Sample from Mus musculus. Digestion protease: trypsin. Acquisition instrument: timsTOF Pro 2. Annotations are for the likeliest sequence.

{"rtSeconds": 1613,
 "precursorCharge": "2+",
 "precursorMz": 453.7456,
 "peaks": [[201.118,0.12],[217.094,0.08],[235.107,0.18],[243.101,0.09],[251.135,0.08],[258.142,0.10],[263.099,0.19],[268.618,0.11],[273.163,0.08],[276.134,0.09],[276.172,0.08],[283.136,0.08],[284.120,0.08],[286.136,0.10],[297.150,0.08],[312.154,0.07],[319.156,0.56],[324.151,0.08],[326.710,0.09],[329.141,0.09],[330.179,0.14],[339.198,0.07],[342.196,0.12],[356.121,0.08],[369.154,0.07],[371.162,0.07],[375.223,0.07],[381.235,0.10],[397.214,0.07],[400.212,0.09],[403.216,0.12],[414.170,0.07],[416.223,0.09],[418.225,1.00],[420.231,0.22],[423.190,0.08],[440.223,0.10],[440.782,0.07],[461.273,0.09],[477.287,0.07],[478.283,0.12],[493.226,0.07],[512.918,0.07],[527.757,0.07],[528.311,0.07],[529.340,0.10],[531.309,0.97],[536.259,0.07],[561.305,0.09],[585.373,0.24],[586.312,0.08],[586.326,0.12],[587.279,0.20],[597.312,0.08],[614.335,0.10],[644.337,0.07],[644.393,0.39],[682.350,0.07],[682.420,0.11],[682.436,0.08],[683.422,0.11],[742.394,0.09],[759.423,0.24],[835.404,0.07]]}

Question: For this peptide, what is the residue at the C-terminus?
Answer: The residue is lysine (K).

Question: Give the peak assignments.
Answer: y3 +DGK at 319.156 | y4 +V at 418.225 | y5 +L at 531.309 | y6 +I at 644.393 | y7 +D at 759.423 | b2 +FD at 263.099 | y4-H2O at 400.212 | y7-NH3 at 742.394 | a2 at 235.107

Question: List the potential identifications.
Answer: FDILVDGK, 0.99